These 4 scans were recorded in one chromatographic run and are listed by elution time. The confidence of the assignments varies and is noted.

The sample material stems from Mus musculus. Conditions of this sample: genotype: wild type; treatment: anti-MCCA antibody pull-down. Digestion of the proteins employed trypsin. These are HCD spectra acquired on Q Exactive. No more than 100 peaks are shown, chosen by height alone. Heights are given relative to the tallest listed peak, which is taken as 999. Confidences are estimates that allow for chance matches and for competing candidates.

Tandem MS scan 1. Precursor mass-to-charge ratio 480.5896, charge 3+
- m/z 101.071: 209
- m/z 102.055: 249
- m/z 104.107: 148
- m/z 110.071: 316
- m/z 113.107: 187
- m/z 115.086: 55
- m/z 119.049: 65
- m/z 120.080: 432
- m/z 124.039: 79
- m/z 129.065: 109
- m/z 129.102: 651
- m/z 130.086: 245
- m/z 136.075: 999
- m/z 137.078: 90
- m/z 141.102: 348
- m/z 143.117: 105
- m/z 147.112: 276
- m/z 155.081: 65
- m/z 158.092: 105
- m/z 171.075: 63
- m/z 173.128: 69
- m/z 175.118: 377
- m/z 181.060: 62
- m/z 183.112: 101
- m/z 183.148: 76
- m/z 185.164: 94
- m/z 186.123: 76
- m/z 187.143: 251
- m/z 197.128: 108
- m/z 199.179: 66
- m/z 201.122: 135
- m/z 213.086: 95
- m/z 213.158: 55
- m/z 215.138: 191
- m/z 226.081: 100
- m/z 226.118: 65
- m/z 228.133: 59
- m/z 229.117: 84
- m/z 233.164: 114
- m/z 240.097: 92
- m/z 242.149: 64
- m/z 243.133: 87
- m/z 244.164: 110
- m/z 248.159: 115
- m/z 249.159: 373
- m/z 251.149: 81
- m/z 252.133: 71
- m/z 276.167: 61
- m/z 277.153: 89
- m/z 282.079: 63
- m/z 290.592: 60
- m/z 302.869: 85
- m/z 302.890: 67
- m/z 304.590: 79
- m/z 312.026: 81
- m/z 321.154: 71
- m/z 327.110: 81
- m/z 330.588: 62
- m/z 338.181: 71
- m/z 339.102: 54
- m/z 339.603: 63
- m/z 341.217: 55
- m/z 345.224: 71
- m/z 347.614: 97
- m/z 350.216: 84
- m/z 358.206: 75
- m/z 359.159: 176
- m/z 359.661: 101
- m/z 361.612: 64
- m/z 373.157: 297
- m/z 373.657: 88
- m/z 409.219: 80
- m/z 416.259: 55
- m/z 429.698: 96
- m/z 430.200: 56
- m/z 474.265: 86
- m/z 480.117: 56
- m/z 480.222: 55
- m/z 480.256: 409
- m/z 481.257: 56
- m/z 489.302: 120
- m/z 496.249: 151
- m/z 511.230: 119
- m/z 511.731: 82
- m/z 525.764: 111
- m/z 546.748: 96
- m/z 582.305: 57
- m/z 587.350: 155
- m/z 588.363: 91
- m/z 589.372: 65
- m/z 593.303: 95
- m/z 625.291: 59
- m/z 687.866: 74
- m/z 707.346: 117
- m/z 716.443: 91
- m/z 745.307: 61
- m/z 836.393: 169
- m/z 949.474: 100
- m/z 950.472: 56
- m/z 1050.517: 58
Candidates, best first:
- YILTLENSC(+71.04)GKK - 0.70
Ions assigned:
ion	m/z
immonium E	102.055
y1-H2O	129.102
y1-NH3	130.086
immonium Y	136.075
immonium Y 13C	137.078
y1	147.112
a2	249.159
b2	277.153
y9 2+	525.764
y10 2+	582.305
y5	593.303
y6	707.346
y7	836.393
y8	949.474
y8 13C	950.472
y9	1050.517

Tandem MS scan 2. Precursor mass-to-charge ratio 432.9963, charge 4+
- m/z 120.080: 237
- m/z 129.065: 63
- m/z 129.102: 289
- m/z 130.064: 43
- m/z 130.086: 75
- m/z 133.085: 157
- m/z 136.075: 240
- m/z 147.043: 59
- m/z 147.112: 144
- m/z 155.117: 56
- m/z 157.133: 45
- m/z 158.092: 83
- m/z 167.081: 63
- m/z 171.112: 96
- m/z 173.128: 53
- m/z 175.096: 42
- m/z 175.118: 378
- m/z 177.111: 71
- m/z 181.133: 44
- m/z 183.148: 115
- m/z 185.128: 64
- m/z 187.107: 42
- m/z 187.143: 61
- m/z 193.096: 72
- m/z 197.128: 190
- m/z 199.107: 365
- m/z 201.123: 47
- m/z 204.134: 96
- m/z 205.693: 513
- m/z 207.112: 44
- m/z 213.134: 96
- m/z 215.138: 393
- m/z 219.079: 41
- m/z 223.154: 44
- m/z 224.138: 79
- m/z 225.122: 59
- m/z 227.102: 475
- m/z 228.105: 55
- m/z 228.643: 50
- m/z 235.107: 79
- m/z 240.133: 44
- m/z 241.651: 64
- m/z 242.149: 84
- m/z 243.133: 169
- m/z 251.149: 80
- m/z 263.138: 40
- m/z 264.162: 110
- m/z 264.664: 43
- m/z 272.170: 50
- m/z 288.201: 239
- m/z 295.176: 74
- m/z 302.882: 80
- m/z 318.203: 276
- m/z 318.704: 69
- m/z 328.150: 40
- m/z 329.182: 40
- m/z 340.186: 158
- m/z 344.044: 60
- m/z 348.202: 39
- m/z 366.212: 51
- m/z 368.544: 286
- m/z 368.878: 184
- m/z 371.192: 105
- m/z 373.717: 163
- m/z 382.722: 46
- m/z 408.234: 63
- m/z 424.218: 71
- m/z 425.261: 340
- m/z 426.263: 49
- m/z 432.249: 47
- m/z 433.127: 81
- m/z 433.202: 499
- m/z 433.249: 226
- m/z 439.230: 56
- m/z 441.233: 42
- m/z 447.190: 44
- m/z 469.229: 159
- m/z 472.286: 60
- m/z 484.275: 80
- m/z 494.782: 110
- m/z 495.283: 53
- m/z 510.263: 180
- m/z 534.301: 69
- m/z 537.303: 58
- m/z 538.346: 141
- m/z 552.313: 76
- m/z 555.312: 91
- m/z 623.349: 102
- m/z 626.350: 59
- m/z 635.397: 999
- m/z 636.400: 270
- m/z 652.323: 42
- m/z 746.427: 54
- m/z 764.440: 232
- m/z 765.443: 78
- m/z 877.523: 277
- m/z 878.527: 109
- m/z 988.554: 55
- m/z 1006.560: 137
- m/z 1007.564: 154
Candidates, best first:
- (+42.01)-AKEIAAPELEPLHLR - 0.80
- AK(+42.01)EIAAPELEPLHLR - 0.10
The site of the modification is ambiguous.
Ions assigned (best match):
ion	m/z
int. IA-CO	157.133
y1-NH3	158.092
y1	175.118
int. IA	185.128
int. PE-CO	199.107
y3 2+	213.134
int. EI-CO	215.138
int. LH-CO	223.154
b2-H2O	224.138
b2-NH3	225.122
int. PE	227.102
int. PE 13C	228.105
int. AAP	240.133
b2	242.149
int. EI	243.133
int. LH	251.149
y2	288.201
y5 2+	318.203
y5 2+ 13C	318.704
int. PEL	340.186
int. PLH	348.202
y9 3+	368.544
y9 3+ 13C	368.878
b3	371.192
y6-H2O 2+	373.717
y6 2+	382.722
y3-NH3	408.234
y3	425.261
y3 13C	426.263
int. PELE	469.229
b4	484.275
y8-H2O 2+	494.782
y8-H2O 2+ 13C	495.283
b5-H2O	537.303
y4	538.346
y9 2+	552.313
b5	555.312
y11 2+	623.349
b6	626.350
y5	635.397
y5 13C	636.400
y6-H2O	746.427
y6	764.440
y6 13C	765.443
y7	877.523
y7 13C	878.527
y8-H2O	988.554
y8	1006.560
y8 13C	1007.564

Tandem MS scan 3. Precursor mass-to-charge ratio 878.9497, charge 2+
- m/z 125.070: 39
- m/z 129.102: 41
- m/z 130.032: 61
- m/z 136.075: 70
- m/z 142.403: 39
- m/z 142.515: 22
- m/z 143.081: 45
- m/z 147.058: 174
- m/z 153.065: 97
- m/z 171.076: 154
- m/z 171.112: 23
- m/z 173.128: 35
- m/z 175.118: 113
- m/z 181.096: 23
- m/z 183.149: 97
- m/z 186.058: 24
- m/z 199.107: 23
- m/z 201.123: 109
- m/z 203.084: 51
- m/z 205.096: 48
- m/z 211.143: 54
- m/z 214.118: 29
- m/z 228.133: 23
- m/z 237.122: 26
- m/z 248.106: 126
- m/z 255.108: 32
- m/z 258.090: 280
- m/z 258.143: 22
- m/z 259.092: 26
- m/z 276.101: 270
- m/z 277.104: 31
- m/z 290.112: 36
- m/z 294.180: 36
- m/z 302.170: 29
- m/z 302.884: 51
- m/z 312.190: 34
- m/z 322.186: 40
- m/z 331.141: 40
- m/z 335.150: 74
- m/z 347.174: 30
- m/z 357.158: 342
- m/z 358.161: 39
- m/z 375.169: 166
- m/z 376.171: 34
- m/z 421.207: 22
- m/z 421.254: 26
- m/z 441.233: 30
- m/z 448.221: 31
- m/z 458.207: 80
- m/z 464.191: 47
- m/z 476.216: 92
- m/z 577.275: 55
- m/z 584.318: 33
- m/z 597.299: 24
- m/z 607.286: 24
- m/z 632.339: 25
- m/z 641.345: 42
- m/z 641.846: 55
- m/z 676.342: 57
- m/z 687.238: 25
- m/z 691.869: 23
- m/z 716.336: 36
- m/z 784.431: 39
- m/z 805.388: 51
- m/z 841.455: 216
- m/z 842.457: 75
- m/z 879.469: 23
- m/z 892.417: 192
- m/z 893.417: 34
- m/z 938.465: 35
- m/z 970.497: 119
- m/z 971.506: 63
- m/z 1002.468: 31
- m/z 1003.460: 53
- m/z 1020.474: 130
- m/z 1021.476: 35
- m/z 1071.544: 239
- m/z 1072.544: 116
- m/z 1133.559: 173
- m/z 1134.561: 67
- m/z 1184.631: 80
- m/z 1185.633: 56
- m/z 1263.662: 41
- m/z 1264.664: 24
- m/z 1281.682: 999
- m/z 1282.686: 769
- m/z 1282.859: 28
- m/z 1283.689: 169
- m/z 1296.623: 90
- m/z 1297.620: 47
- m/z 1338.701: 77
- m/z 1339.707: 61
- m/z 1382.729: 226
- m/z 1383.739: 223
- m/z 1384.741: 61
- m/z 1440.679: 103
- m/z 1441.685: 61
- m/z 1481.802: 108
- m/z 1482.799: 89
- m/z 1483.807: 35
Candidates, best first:
- C(+71.04)TVTPLTEGSLYVFR - 0.70
Ions assigned:
ion	m/z
immonium Y	136.075
a1	147.058
int. TP-CO	171.112
int. TV-CO	173.128
y1	175.118
int. TP-H2O	181.096
int. PL-CO	183.149
int. TP	199.107
int. TV	201.123
int. PL	211.143
a2	248.106
b2-H2O	258.090
int. GSL	258.143
b2-H2O 13C	259.092
b2	276.101
b2 13C	277.104
int. TPL-H2O	294.180
int. TVT	302.170
int. TPL	312.190
y2	322.186
a3	347.174
b3-H2O	357.158
b3-H2O 13C	358.161
b3	375.169
b3 13C	376.171
int. GSLY	421.207
y3	421.254
int. PLTE	441.233
a4	448.221
b4-H2O	458.207
b4	476.216
y4	584.318
y11-H2O 2+	632.339
y11 2+	641.345
y11 2+ 13C	641.846
y12 2+	691.869
y6	784.431
y7	841.455
y7 13C	842.457
y8	970.497
y8 13C	971.506
y9	1071.544
y9 13C	1072.544
y10	1184.631
y10 13C	1185.633
y11-H2O	1263.662
y11-H2O 13C	1264.664
y11	1281.682
y11 13C	1282.686
y11 13C2	1283.689
y12	1382.729
y12 13C	1383.739
y12 13C2	1384.741
y13	1481.802
y13 13C	1482.799
y13 13C2	1483.807

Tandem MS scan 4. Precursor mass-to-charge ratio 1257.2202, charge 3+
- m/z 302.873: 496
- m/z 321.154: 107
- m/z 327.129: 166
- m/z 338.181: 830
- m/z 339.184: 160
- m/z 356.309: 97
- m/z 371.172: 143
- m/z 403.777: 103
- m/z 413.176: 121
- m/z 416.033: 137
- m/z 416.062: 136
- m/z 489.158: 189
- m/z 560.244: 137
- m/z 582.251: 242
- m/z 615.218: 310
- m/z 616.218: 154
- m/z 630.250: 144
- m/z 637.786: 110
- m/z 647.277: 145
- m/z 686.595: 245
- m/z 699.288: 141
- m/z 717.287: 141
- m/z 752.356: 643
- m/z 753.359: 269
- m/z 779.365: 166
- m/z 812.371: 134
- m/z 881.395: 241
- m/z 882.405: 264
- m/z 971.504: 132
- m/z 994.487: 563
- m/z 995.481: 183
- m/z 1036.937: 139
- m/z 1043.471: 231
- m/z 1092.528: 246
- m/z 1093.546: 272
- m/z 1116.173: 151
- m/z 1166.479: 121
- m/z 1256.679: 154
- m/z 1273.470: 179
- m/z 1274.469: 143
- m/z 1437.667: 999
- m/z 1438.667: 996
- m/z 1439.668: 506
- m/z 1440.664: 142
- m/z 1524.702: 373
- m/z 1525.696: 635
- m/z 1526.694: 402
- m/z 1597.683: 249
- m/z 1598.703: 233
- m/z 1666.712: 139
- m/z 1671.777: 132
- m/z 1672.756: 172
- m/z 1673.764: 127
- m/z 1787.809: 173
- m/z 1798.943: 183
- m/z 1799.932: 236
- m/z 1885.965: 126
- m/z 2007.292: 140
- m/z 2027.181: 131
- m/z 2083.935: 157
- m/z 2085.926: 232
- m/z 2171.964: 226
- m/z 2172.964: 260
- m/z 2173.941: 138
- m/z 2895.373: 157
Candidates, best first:
- GLPNDC(+57.02)QPC(+57.02)AC(+57.02)PLISPSNNFSPSC(+57.02)VLEGLEDYR as its M+3 isotope - 0.25
- GLPN(+0.98)DC(+57.02)QPC(+57.02)AC(+57.02)PLISPSNNFSPSC(+57.02)VLEGLEDYR as its M+2 isotope - 0.20
- GLPNDC(+57.02)QPC(+57.02)AC(+57.02)PLISPSNN(+0.98)FSPSC(+57.02)VLEGLEDYR as its M+2 isotope - 0.20
- GLPNDC(+57.02)QPC(+57.02)AC(+57.02)PLISPSN(+0.98)NFSPSC(+57.02)VLEGLEDYR as its M+2 isotope - 0.15
A deamidated peptide is hard to tell from a heavier isotope of the unmodified one.
Ions assigned (best match):
ion	m/z
y2-NH3	321.154
int. PND	327.129
y2	338.181
y2 13C	339.184
int. C(+57.02)PL	371.172
int. PSNN	413.176
int. PC(+57.02)AC(+57.02)	489.158
int. PSNNF	560.244
y4	582.251
int. PNDC(+57.02)Q	615.218
int. PNDC(+57.02)Q 13C	616.218
int. PSNNFS	647.277
y6	752.356
y6 13C	753.359
y7	881.395
y7 13C	882.405
y8	994.487
y9	1093.546
b11	1273.470
b11 13C	1274.469
y12	1437.667
y12 13C	1438.667
y12 13C2	1439.668
y12 13C3	1440.664
y13	1524.702
y13 13C	1525.696
y13 13C2	1526.694
b15-NH3	1666.712
y14	1671.777
y18	2083.935